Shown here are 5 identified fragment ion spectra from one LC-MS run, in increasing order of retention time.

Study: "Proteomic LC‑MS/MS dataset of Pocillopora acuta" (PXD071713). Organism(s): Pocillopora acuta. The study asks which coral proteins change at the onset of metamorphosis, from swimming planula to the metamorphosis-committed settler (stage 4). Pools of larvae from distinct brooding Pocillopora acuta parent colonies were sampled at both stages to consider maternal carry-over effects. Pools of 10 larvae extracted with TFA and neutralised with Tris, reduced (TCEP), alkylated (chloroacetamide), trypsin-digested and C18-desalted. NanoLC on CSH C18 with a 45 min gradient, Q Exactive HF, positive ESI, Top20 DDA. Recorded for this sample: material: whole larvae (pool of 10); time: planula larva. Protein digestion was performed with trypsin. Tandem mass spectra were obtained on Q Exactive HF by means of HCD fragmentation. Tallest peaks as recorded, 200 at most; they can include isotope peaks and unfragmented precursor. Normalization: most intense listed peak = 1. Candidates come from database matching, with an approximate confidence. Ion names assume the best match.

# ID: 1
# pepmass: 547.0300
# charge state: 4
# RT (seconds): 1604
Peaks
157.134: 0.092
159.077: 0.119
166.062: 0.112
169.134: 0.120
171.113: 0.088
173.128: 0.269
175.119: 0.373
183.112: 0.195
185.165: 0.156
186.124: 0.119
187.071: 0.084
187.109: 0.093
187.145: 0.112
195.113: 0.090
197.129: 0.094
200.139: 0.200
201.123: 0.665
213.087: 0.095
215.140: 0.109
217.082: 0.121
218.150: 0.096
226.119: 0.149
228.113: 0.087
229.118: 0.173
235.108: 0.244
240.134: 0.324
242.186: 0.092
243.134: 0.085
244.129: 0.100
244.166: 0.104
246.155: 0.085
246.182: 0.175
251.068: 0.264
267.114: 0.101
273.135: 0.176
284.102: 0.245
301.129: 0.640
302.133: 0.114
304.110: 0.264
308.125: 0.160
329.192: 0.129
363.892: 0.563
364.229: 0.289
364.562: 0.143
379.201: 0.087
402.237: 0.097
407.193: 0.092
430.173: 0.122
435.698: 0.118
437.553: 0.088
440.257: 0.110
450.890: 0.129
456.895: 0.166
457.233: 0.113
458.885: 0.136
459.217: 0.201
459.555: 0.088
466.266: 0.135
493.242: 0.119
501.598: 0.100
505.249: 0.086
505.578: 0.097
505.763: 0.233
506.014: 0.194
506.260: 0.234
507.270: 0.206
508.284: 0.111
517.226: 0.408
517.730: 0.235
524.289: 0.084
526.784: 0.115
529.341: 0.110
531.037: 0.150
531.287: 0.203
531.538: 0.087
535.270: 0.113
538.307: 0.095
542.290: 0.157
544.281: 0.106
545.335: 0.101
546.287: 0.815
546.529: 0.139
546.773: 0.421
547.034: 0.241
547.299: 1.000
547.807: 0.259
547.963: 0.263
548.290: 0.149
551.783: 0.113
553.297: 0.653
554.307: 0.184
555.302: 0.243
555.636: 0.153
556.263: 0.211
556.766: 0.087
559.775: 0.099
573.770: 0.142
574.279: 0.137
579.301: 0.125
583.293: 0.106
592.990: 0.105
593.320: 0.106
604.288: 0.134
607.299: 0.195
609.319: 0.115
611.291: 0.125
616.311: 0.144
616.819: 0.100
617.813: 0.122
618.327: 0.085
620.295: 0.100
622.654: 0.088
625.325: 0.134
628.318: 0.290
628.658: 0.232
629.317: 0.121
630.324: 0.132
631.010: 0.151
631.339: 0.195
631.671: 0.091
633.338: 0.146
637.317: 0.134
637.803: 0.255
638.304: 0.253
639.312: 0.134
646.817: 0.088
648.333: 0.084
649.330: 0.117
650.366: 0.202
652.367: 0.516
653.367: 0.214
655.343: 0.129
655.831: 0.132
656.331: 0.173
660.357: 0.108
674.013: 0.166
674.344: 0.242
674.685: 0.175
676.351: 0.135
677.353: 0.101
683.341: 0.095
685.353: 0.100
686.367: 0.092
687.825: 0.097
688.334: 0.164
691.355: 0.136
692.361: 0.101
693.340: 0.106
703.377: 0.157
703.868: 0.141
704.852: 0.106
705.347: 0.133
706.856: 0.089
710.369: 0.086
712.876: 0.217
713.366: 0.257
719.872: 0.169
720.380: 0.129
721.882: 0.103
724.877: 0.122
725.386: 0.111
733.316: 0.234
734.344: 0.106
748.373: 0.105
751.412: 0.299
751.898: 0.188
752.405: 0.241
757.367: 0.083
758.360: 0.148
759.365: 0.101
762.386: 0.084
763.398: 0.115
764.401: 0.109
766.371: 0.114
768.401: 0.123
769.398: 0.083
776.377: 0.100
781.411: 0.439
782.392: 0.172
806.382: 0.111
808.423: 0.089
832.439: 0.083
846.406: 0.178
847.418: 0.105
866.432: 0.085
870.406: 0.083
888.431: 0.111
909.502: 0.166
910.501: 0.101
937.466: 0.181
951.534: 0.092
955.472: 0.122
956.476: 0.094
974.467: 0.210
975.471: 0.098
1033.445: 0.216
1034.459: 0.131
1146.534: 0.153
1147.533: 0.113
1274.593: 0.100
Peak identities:
246.182  y2
466.266  y4
553.297  y5
652.367  y6
781.411  y7
909.502  y8
628.318  y16(3+)
674.013  y17(3+)
505.763  y17(4+)
301.129  b2
430.173  b3
1033.445  b8
517.226  b8(2+)
1146.534  b9
573.770  b9(2+)
1274.593  b10
637.803  b10(2+)
766.371  b12(2+)
763.398  y7-18
631.339  y11-18(2+)
762.386  y13-17(2+)
693.340  b11-17(2+)
757.367  b12-18(2+)
273.135  a2
546.529  parent(4+)
226.119  internal VSG-18
244.129  internal VSG
308.125  internal SGY
407.193  internal VSGY
302.133  b2 isotope
506.014  y17(4+) isotope
506.260  y17(4+) 2nd isotope
517.730  b8(2+) isotope
628.658  y16(3+) isotope
638.304  b10(2+) isotope
653.367  y6 isotope
674.344  y17(3+) isotope
764.401  y7-18 isotope
910.501  y8 isotope
1147.533  b9 isotope
Likeliest peptide: YHEGRFNEIQKEVSGYVK selected as M+2
Conf.: almost certain
Runners-up: none in contention
Observed mass: 2184.091 Da (M+2 peak); Order taken from the database: G4-E8, G15-Y16, V17-K18

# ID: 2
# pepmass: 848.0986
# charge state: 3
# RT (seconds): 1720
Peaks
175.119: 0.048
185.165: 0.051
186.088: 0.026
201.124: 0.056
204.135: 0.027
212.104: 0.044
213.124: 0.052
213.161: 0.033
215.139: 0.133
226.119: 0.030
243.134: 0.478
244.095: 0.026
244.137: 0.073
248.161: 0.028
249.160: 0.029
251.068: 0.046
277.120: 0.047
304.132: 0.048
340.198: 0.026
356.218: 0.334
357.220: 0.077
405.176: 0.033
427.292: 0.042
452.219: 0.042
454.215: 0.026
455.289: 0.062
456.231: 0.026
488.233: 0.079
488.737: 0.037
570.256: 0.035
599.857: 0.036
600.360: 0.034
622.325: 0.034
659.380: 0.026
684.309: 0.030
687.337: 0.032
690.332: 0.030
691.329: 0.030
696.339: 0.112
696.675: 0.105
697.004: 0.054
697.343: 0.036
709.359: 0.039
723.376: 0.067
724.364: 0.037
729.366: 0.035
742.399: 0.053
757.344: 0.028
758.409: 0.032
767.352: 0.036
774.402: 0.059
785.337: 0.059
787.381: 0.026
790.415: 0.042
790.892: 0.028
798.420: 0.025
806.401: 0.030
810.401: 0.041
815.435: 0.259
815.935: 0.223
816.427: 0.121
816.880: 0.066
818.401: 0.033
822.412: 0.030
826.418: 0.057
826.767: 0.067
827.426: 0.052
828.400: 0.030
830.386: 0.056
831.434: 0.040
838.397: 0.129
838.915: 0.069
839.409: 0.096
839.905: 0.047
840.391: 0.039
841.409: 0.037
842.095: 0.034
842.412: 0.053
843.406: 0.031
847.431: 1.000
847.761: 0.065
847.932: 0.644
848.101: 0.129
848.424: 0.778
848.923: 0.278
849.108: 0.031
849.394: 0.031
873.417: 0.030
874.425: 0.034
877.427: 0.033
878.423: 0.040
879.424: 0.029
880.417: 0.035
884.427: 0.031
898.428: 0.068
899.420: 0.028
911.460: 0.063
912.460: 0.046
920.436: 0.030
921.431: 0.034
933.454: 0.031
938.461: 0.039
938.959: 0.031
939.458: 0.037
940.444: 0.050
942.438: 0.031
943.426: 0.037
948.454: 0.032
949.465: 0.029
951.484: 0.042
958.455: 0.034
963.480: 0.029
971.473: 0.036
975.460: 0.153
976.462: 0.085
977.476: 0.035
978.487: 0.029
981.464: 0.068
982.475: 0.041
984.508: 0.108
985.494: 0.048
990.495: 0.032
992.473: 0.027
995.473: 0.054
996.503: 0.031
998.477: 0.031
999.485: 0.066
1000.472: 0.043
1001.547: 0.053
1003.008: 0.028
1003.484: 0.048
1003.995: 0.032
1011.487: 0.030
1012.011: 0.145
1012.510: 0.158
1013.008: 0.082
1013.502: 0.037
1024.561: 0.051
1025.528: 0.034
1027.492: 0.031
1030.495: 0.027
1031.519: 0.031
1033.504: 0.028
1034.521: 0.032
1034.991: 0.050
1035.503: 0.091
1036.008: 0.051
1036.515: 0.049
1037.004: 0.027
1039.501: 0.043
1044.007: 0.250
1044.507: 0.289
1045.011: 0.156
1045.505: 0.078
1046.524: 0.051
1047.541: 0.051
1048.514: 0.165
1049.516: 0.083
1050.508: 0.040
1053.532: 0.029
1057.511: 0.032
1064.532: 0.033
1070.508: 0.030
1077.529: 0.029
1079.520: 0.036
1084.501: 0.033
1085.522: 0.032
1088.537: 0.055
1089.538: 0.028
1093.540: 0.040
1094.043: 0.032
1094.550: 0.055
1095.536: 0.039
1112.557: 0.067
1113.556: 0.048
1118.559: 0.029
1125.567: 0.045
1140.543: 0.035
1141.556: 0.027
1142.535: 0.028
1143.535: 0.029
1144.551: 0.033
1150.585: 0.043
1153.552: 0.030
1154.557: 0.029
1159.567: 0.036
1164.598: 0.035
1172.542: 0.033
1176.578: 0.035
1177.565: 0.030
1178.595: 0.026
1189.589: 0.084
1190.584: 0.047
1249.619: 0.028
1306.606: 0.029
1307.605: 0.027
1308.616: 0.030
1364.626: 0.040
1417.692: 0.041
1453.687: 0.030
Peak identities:
248.161  y2
452.219  y4
622.325  y6
723.376  y7
838.397  y8
975.460  y9
488.233  y9(2+)
1088.537  y10
1189.589  y11
874.425  y16(2+)
938.461  y17(2+)
995.473  y18(2+)
1044.007  y19(2+)
1093.540  y20(2+)
729.366  y20(3+)
243.134  b2
356.218  b3
455.289  b4
774.402  y8-64
911.460  y9-64
456.231  y9-64(2+)
842.412  y16-64(2+)
963.480  y18-64(2+)
1012.011  y19-64(2+)
1034.991  y19-18(2+)
1035.503  y19-17(2+)
951.484  b17-18(2+)
215.139  a2
427.292  a4
842.095  parent-17(3+)
340.198  internal PNK
570.256  internal PNKDD
244.137  b2 isotope
357.220  b3 isotope
488.737  y9(2+) isotope
912.460  y9-64 isotope
938.959  y17(2+) isotope
939.458  y17(2+) 2nd isotope
976.462  y9 isotope
1012.510  y19-64(2+) isotope
1013.008  y19-64(2+) 2nd isotope
1013.502  y19-64(2+) 3rd isotope
1036.008  y19-17(2+) isotope
1036.515  y19-17(2+) 2nd isotope
1044.507  y19(2+) isotope
1045.011  y19(2+) 2nd isotope
1045.505  y19(2+) 3rd isotope
1089.538  y10 isotope
1094.043  y20(2+) isotope
1094.550  y20(2+) 2nd isotope
1190.584  y11 isotope
Likeliest peptide: IEIVPNKDDNTLTIHDTGIGM(ox)TK selected as M+1
Conf.: almost certain
Runners-up: none in contention
Observed mass: 2541.274 Da (M+1 peak); Order taken from the database: I1-E2, D8-L12, G18-I19, G20-M21, T22-K23

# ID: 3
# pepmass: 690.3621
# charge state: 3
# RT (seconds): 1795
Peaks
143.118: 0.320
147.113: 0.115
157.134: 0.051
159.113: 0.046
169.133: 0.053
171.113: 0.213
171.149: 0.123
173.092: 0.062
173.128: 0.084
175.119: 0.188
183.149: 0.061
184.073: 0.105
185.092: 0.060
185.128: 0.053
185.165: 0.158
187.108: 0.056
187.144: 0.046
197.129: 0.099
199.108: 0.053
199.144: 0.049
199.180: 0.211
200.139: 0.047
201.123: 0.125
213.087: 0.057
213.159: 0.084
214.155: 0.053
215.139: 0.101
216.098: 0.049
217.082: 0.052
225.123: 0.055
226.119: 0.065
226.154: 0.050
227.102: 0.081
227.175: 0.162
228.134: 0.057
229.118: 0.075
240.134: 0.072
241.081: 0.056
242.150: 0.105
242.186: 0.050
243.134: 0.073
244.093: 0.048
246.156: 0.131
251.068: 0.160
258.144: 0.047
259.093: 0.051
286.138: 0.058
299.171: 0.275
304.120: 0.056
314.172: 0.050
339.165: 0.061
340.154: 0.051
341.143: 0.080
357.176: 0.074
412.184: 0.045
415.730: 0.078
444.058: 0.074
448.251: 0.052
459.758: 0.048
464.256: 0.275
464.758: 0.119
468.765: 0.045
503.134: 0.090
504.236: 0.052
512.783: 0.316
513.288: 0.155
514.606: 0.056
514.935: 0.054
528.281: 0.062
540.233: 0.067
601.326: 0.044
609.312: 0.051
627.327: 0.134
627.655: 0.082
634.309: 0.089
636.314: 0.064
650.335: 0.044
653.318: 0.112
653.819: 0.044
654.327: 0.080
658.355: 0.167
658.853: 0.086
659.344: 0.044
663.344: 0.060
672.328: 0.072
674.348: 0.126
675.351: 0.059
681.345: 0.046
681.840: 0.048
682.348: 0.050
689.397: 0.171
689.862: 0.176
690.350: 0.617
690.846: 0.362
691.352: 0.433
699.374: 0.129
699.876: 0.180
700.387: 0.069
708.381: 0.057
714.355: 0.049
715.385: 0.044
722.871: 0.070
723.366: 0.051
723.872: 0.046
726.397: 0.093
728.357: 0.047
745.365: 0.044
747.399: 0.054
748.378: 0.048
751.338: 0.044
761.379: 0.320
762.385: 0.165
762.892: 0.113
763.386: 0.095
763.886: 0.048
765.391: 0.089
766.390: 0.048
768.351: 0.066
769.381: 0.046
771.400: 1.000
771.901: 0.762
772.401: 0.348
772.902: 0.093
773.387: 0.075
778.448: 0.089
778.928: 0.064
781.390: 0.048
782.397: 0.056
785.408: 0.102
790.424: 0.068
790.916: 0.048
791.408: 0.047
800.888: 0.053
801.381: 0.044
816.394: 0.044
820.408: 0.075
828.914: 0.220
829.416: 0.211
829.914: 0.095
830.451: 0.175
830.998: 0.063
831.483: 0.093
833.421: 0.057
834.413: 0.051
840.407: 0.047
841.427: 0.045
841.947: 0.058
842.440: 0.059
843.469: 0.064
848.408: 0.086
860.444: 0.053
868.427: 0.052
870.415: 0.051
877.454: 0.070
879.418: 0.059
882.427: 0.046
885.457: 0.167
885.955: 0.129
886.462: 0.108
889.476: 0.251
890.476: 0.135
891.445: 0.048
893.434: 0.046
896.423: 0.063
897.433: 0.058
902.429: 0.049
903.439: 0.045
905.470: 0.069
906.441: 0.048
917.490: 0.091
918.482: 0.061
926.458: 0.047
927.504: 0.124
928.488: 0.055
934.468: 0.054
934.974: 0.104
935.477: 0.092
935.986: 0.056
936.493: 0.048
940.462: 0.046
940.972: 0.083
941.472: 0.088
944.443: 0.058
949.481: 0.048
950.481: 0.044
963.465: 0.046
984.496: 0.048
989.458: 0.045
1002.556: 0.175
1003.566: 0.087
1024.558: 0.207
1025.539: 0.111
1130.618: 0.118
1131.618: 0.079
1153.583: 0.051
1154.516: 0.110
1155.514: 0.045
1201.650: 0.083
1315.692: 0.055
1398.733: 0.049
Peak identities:
175.119  y1
246.156  y2
504.236  y4
674.348  y6
761.379  y7
889.476  y8
1002.556  y9
1130.618  y10
1201.650  y11
601.326  y11(2+)
1315.692  y12
658.355  y12(2+)
722.871  y13(2+)
771.400  y14(2+)
828.914  y15(2+)
885.457  y16(2+)
949.481  y17(2+)
171.113  b2
299.171  b3
714.355  y13-17(2+)
820.408  y15-17(2+)
940.972  y17-17(2+)
143.118  a2
240.134  internal SGL-18
258.144  internal SGL
341.143  internal PEN
357.176  internal QLD
412.184  internal PENA
658.853  y12(2+) isotope
675.351  y6 isotope
762.385  y7 isotope
763.386  y7 2nd isotope
771.901  y14(2+) isotope
772.401  y14(2+) 2nd isotope
772.902  y14(2+) 3rd isotope
829.416  y15(2+) isotope
829.914  y15(2+) 2nd isotope
885.955  y16(2+) isotope
886.462  y16(2+) 2nd isotope
890.476  y8 isotope
941.472  y17-17(2+) isotope
1003.566  y9 isotope
1131.618  y10 isotope
Likeliest peptide: GLQLDPENAQLKSGLEEAR selected as M+1
Conf.: almost certain
Runners-up: none in contention
Observed mass: 2068.064 Da (M+1 peak); Order taken from the database: G1-L2, G14-L15

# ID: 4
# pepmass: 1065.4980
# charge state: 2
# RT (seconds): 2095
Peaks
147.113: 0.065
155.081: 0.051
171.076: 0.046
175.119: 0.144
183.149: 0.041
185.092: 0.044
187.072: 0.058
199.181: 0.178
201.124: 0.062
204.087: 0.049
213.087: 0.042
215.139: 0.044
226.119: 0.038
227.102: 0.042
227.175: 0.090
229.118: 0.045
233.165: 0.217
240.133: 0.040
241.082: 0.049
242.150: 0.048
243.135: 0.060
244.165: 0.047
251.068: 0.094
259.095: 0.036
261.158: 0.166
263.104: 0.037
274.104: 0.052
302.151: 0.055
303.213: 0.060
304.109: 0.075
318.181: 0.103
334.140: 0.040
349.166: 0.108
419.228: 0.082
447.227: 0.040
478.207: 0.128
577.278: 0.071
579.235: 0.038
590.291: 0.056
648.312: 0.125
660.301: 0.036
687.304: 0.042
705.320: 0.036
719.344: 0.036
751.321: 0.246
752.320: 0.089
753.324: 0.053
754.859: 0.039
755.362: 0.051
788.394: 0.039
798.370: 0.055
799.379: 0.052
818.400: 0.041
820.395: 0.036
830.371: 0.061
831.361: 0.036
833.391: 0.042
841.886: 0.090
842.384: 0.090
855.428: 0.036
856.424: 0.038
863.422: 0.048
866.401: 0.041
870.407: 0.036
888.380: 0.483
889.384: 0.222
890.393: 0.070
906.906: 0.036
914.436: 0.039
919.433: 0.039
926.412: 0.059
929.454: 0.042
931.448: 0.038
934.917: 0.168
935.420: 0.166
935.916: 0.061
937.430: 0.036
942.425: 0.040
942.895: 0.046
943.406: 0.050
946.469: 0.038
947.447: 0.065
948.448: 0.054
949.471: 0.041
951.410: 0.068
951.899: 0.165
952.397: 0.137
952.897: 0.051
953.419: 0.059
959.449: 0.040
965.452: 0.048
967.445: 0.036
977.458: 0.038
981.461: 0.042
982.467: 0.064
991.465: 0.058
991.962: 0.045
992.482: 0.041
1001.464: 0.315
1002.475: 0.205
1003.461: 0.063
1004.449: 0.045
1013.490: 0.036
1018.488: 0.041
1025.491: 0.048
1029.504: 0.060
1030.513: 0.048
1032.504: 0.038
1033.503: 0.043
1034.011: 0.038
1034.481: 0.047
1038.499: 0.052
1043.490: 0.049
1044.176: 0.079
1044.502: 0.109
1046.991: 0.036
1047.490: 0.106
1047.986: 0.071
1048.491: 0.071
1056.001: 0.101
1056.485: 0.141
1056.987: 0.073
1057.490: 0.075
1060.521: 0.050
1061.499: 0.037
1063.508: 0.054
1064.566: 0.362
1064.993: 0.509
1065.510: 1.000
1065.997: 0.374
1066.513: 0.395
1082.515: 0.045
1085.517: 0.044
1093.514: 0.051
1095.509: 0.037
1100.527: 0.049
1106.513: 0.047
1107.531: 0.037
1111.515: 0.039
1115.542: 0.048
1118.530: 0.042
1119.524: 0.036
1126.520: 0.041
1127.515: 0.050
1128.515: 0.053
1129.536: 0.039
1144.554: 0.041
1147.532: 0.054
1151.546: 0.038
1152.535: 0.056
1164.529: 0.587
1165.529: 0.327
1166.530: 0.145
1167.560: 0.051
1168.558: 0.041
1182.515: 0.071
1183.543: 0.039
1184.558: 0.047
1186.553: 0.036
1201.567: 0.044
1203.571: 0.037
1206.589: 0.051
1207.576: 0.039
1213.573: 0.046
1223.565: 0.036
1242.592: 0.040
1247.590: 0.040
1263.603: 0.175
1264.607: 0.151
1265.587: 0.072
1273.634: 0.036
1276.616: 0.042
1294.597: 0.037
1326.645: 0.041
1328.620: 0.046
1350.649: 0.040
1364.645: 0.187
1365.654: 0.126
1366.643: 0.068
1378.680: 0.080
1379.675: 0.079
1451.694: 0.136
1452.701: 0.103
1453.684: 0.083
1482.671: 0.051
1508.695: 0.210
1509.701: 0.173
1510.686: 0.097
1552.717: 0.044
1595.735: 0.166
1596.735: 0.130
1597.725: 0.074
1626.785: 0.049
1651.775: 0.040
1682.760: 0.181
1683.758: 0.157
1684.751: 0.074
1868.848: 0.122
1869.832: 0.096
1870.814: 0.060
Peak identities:
175.119  y1
349.166  y3
478.207  y4
577.278  y5
648.312  y6
751.321  y7
888.380  y8
1001.464  y9
1164.529  y10
1263.603  y11
1364.645  y12
1451.694  y13
1508.695  y14
754.859  y14(2+)
1595.735  y15
798.370  y15(2+)
1682.760  y16
841.886  y16(2+)
1868.848  y18
934.917  y18(2+)
991.465  y19(2+)
261.158  b2
318.181  b3
447.227  b4
866.401  b9
965.452  b10
1128.515  b11
1378.680  b13
1552.717  b15
1651.775  b16
926.412  y18-17(2+)
982.467  y19-18(2+)
660.301  b7-18
947.447  b10-18
233.165  a2
419.228  a4
1100.527  a11
1056.001  parent-18(2+)
1056.485  parent-17(2+)
1064.993  parent(2+)
187.072  internal GE
201.124  internal TV
229.118  internal VE
274.104  internal GES
752.320  y7 isotope
753.324  y7 2nd isotope
755.362  y14(2+) isotope
842.384  y16(2+) isotope
889.384  y8 isotope
890.393  y8 2nd isotope
935.420  y18(2+) isotope
935.916  y18(2+) 2nd isotope
948.448  b10-18 isotope
991.962  y19(2+) isotope
1002.475  y9 isotope
1056.987  parent-17(2+) isotope
1057.490  parent-17(2+) 2nd isotope
1165.529  y10 isotope
1166.530  y10 2nd isotope
1264.607  y11 isotope
1365.654  y12 isotope
1379.675  b13 isotope
1452.701  y13 isotope
1509.701  y14 isotope
1596.735  y15 isotope
1597.725  y15 2nd isotope
1683.758  y16 isotope
1684.751  y16 2nd isotope
Likeliest peptide: FLGESSGSTVYLHCAVEACR selected as M+1
Conf.: highly likely
Runners-up: none in contention
Observed mass: 2128.981 Da (M+1 peak)

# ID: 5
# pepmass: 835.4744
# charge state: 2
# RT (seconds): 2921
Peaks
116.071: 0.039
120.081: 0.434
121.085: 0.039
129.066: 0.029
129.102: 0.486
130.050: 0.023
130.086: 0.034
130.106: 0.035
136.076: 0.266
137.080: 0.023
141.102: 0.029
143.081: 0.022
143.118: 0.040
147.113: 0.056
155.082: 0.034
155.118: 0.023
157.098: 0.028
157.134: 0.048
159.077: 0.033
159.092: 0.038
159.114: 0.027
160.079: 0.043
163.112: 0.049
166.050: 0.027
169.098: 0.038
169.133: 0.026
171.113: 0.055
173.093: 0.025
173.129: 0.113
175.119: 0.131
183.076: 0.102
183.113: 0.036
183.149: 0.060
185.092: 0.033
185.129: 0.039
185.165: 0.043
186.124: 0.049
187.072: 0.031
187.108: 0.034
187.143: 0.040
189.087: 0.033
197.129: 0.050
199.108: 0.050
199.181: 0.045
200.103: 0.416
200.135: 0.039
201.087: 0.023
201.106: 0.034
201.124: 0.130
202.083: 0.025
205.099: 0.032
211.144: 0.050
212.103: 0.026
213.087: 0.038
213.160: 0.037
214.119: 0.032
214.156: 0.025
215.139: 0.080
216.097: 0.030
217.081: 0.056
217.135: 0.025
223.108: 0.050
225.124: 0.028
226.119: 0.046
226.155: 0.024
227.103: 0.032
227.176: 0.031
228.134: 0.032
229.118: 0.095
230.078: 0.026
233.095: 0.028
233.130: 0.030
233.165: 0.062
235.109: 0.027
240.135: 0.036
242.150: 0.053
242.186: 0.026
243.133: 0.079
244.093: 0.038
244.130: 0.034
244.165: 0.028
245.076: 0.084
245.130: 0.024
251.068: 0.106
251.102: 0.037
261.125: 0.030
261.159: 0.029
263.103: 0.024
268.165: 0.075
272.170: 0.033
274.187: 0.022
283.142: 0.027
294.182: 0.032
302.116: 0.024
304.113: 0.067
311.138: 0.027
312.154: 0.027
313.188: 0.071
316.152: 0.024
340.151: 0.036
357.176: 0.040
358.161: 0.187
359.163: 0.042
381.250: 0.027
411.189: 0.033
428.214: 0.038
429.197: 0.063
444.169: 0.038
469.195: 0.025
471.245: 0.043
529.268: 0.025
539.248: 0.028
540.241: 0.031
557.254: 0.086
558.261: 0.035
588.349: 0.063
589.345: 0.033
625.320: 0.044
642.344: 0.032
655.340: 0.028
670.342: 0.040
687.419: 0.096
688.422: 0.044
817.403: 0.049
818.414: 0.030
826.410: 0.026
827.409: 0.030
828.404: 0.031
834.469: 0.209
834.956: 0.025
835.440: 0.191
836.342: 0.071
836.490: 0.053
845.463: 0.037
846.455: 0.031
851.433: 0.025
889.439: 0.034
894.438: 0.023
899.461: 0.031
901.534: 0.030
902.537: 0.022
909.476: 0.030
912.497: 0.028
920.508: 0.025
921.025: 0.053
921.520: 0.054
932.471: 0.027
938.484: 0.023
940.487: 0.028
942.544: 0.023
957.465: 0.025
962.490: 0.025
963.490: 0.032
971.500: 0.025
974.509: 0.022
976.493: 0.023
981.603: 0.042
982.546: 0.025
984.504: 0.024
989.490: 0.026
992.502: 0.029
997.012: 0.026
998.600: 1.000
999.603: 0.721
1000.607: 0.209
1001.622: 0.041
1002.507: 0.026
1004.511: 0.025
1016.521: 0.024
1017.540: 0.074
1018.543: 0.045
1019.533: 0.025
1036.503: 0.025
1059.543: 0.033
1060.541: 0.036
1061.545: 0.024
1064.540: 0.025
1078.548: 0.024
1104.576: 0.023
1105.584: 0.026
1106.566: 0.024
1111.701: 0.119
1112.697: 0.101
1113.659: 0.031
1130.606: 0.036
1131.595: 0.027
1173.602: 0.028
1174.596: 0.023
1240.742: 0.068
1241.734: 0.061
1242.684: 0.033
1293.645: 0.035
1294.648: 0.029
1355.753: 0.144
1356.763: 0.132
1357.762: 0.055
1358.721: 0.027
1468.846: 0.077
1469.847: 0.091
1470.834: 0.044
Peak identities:
175.119  y1
274.187  y2
588.349  y5
687.419  y6
998.600  y9
1111.701  y10
1240.742  y11
1355.753  y12
1468.846  y13
200.103  b2
313.188  b3
428.214  b4
557.254  b5
670.342  b6
183.076  b2-17
411.189  b4-17
539.248  b5-18
642.344  a6
834.469  parent(2+)
340.151  internal IDE-18
357.176  internal QID
358.161  internal IDE
471.245  internal IDEL
201.106  b2 isotope
359.163  internal IDE isotope
558.261  b5 isotope
688.422  y6 isotope
999.603  y9 isotope
1000.607  y9 2nd isotope
1112.697  y10 isotope
1241.734  y11 isotope
1356.763  y12 isotope
1357.762  y12 2nd isotope
1469.847  y13 isotope
Likeliest peptide: AQIDELPTIVSNLVR selected as M+2
Conf.: almost certain
Runners-up: none in contention
Observed mass: 1668.934 Da (M+2 peak); Order taken from the database: A1-Q2, P7-I9, S11-L13